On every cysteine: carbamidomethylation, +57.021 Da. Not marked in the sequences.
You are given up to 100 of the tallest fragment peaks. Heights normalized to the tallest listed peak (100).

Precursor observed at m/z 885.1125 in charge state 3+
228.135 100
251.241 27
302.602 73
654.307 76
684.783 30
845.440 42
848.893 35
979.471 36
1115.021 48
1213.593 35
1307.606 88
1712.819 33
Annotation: 1307.606 = y10; 654.307 = y10++; 979.471 = y17++; 1213.593 = y22++; 228.135 = b2; 1115.021 = b21++
Match: VQVVAQAQHATGGVPFEDQHEHLR [possible]

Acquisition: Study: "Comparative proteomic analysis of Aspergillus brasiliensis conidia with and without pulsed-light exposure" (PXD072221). The sample is from Aspergillus brasiliensis CBS 101740. Sample details: strain: CBS 101740; material: conidia; treatment: untreated control; dose: 0 J/cm2. The proteins underwent trypsin digestion. What were the spectra measured on? Q Exactive HF.